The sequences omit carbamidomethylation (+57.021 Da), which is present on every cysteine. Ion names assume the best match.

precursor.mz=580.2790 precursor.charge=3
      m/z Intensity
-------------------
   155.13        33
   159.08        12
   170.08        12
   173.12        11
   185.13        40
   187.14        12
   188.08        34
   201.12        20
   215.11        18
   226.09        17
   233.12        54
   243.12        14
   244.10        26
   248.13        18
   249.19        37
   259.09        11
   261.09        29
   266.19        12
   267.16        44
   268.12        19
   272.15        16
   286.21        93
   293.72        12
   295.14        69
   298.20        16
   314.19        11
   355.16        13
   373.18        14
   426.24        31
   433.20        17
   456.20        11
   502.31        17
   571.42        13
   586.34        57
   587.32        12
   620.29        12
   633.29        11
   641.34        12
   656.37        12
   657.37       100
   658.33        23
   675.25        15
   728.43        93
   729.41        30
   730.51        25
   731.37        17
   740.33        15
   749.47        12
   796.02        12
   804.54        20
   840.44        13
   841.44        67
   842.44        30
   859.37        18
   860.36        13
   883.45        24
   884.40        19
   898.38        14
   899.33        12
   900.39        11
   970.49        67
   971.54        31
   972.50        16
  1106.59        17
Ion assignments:
y1	185.13
y2	298.20
y3	426.24
y4	586.34
y4++	293.72
y5	657.37
y6	728.43
y7	841.44
y8	970.49
y9	1106.59
y11++	675.25
y12++	740.33
y13++	804.54
b2	261.09
b5	633.29
b7	898.38
b2-H2O	243.12
a2	233.12
y4 13C	587.32
y5 13C	658.33
y6 13C	729.41
y7 13C	842.44
y8 13C	971.54
Candidate: MEENEK(+8.01)ELAACQLR(+10.01) - confident, 99%
Chemical formula: C57[13C]12H117N15[15N]6O26S2
Calculated monoisotopic mass: 1737.8145 Da
Error: +0.4 ppm
Cleavages seen: 12 of 13
From protein: Kinesin-1 heavy chain (KIF5B, P33176)
Protein's organism: Homo sapiens
Measured neutral mass: 1737.815 Da
Residues the ladder does not order: N4-E5

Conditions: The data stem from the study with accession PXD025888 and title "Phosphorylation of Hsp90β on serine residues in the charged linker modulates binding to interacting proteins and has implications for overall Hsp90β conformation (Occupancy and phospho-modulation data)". The sample originates from Homo sapiens. Data were collected on Orbitrap Fusion. Fragments were measured at unit resolution, so match them within 0.5 m/z.